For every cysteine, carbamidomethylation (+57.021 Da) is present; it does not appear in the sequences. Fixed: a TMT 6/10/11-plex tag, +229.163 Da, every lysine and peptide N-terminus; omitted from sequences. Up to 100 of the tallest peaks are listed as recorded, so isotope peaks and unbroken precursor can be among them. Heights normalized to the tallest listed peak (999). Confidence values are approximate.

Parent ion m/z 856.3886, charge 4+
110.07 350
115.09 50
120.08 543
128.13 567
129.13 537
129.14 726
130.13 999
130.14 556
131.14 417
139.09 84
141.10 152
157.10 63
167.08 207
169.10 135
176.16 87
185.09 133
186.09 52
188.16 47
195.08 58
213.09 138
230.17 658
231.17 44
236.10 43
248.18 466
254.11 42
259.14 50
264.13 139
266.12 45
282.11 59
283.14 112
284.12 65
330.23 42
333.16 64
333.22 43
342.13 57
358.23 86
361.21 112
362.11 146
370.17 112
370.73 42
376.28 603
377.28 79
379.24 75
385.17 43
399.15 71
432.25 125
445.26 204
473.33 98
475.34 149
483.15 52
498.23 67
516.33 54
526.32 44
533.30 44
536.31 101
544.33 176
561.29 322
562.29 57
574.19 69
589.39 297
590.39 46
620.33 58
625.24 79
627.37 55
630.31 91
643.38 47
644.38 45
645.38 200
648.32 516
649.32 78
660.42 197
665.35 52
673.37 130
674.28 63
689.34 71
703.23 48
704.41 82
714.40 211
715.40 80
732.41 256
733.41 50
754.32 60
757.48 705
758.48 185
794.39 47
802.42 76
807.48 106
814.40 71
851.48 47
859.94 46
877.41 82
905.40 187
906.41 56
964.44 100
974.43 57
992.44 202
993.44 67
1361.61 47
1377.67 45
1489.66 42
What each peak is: 376.28 is y1 +K | 475.34 is y2 +V | 589.39 is y3 +N | 660.42 is y4 +A | 757.48 is y5 +P | 379.24 is y5++ | 361.21 is b1 +M | 432.25 is b2 +A | 561.29 is b3 +E | 648.32 is b4 +S | 905.40 is b6 +PC | 992.44 is b7 +S | 1361.61 is b11 | 1489.66 is b12 +Q | 370.73 is y5-NH3++ | 630.31 is b4-H2O | 974.43 is b7-H2O | 333.22 is a1 | 533.30 is a3 | 620.33 is a4 | 877.41 is a6 | 964.44 is a7 | 283.14 is int(PAN) | 342.13 is int(PDE) | 362.11 is int(PPS[+79.9663]) | 370.17 is int(PSGQ) | 385.17 is int(AESP) | 498.23 is int(PSGQQ) | 574.19 is int(PPS[+79.9663]PD) | 703.23 is int(PPS[+79.9663]PDE) | 230.17 is intact tag | 128.13 is tag reporter | 129.13 is tag reporter | 129.14 is tag reporter | 130.13 is tag reporter | 130.14 is tag reporter | 131.14 is tag reporter | 231.17 is intact tag isotope | 377.28 is y1 isotope | 562.29 is b3 isotope | 590.39 is y3 isotope | 649.32 is b4 isotope | 758.48 is y5 isotope | 906.41 is b6 isotope | 993.44 is b7 isotope
Best hit: MAESPCSPSGQQPPS[+79.9663]PPS[+79.9663]PDELPANVK (very high)
Mass error: -3.7 ppm | Explained intensity: 62% | Protein match: Protein scribble homolog (SCRIB, Q14160) | Protein positions: 1292-1318 | Protein's organism: Homo sapiens | Stretches of unproven order: P5-C6, P8-Q11, P13-L22

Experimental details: Sample origin: Homo sapiens. The proteins had been digested by trypsin. Instrument of acquisition: Q Exactive.